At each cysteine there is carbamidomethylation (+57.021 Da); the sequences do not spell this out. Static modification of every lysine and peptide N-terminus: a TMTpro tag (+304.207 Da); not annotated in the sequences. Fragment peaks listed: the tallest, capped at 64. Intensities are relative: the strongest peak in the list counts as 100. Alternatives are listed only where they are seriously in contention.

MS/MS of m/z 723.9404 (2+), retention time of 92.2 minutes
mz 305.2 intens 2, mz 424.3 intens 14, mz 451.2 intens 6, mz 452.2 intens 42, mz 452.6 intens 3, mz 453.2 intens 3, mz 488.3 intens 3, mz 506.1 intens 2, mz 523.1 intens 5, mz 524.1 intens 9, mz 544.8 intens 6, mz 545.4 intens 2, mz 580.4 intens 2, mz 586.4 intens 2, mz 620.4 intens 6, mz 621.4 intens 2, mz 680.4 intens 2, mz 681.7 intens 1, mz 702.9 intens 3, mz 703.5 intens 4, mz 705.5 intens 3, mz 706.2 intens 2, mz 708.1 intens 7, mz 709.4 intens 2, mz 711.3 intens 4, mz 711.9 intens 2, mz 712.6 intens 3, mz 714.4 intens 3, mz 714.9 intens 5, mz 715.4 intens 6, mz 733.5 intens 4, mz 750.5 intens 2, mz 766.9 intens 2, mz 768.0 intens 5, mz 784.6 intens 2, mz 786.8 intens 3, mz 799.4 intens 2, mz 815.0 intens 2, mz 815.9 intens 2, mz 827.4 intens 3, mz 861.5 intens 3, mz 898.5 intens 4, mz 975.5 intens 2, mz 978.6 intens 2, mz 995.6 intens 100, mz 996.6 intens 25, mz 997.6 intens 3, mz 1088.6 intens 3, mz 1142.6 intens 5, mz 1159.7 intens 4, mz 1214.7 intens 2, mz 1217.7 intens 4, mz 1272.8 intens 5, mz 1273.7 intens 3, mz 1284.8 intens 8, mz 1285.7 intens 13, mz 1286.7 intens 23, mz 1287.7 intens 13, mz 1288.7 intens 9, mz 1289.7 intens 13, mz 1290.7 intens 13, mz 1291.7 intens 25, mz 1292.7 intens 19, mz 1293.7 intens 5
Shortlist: {"FPALQNLALR": "99%"}
Matched intensity: 49%; Bond coverage: 9 of 9; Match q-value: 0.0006; Measured neutral mass: 1445.866 Da; Order not shown by the fragments: none
Annotated peaks: 424.3: a1; 452.2: b1; 586.4: y5; 620.4: b3; 621.4: b3 isotope; 705.5: a4; 714.4: y6; 714.9: precursor-H2O²⁺; 733.5: b4; 827.4: y7; 861.5: b5; 898.5: y8; 975.5: b6; 978.6: y9-NH3; 995.6: y9; 996.6: y9 isotope; 1088.6: b7; 1142.6: b8-NH3; 1159.7: b8; 1272.8: b9; 1273.7: b9 isotope

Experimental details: Sampled organism(s): Macaca mulatta. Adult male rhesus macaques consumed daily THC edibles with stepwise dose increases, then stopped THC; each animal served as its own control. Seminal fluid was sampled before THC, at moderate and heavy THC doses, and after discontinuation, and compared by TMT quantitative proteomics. Sample details: run type: fraction series; material: seminal fluid; mixed conditions: pre-THC, moderate THC, heavy THC and post-discontinuation samples plus pooled reference. Digested with trypsin. The instrument was Orbitrap Fusion. Fragments were measured at unit resolution, so match them within 0.5 m/z.